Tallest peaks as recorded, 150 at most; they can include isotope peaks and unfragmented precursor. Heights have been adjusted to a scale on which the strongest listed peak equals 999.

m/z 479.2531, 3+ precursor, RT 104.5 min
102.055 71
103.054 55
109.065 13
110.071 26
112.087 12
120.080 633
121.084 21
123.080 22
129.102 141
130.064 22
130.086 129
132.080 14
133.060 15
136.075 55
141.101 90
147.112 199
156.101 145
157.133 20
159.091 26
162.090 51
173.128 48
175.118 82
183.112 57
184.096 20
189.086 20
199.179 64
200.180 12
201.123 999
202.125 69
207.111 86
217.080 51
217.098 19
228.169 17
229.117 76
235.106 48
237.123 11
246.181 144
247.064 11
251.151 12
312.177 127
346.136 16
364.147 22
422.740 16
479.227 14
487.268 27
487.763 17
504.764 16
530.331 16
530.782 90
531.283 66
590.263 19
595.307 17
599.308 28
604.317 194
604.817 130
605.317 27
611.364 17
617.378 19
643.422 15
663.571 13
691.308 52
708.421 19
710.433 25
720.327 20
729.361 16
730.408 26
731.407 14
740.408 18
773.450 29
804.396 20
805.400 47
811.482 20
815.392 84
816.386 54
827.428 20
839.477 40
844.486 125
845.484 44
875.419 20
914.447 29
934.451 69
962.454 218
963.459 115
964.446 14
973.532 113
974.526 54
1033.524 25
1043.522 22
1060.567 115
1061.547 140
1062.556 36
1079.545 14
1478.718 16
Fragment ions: 147.112 (y1), 246.181 (y2), 773.450 (y6), 844.486 (y7), 973.532 (y8), 487.268 (y8^2), 1060.567 (y9), 530.782 (y9^2), 604.317 (y10^2), 229.117 (b2), 129.102 (y1-H2O), 130.086 (y1-NH3), 228.169 (y2-H2O), 595.307 (y10-H2O^2), 1043.522 (b9-H2O), 201.123 (a2), 189.086 (SE-CO internal), 207.111 (FS-CO internal), 217.080 (SE internal), 217.098 (FS-H2O internal), 235.106 (FS internal), 346.136 (FSE-H2O internal), 364.147 (FSE internal), 102.055 (imm(E)), 112.087 (imm(R-NH3)), 120.080 (imm(F)), 121.084 (imm(F) M+1), 202.125 (a2 M+1), 531.283 (y9^2 M+1), 604.817 (y10^2 M+1), 605.317 (y10^2 M+2), 845.484 (y7 M+1)
Possible peptides:
1. DIFSEAERLEVK - 99%
Mods: none; Theoretical neutral mass: 1434.7355 Da; Error: +1.4 ppm; Intensity explained: 61%; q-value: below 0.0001; Protein match: Eukaryotic translation initiation factor 5 (MEDL_11671, A0A8S3QMP5); Protein positions: 277-288; Species: Mytilus edulis; Precursor neutral mass: 1434.737 Da; Stretches of unproven order: D1-I2, E7-E10

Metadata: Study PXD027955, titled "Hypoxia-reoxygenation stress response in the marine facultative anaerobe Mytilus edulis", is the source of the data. Species of origin: Mytilus edulis. The study tests how isolated mitochondria of the blue mussel respond to acute hypoxia-reoxygenation stress (10 min anoxia then 15 min reoxygenation) compared with normoxic controls. Enriched mitochondrial phosphoproteins were analysed by label-free LC-MS/MS in five biological replicates per condition. Experimental condition: material: digestive gland mitochondria; extract: phosphoprotein enrichment; treatment: normoxic control. Digestion protease: trypsin. Analysis was carried out on Q Exactive.